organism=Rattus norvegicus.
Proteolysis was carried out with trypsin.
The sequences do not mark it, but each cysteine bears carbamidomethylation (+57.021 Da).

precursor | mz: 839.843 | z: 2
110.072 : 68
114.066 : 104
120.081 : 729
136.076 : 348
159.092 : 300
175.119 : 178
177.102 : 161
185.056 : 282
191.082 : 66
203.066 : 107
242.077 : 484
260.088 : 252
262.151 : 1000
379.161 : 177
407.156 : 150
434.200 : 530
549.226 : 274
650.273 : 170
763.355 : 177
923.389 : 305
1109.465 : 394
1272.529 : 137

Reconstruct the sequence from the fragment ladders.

The 2+ precursor ion, m/z 839.843, has neutral mass 1677.671 Da.

y ions: C-terminus first, starting mass water plus a proton (19.018):
y1 175.119: +156.101 = R
y2 262.151: +87.032 = S
y4 434.200: +172.049 = a gap that fits D + G (order open)
y5 549.226: +115.026 = D
y6 650.273: +101.047 = T
y7 763.355: +113.082 = L/I
y8 923.389: +160.034 = C(+57.02)
y9 1109.465: +186.076 = W
y10 1272.529: +163.064 = Y
From the last y ion to the intact peptide (MH+): 406.15 = residues left unassigned

The b ladder begins at 1.007 (a proton) and is read from the N-terminus:
b2 203.066: +202.059 = a gap that fits A + M, or D + S (order open)
b3 260.088: +57.022 = G
b4 407.156: +147.068 = F

The steps fix {202.059}GFYWCLTD{172.049}SR, where a mass stands for residues that they leave open. Mass does not tell L from I, so L stands for either.

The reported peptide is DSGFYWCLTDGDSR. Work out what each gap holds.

- DS: calculated 202.059, observed 202.059
- GD: calculated 172.048, observed 172.049
Calculated mass 1677.673 Da; observed 1677.671 Da.

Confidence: 0.99
Labelled peaks: 262.151 y2; 120.081 immonium F; 434.200 y4; 242.077 b3-H2O; 1109.465 y9; 136.076 immonium Y; 923.389 y8; 159.092 immonium W; 185.056 b2-H2O; 549.226 y5; 260.088 b3; 175.119 y1; 379.161 a4; 763.355 y7; 650.273 y6; 407.156 b4; 1272.529 y10; 203.066 b2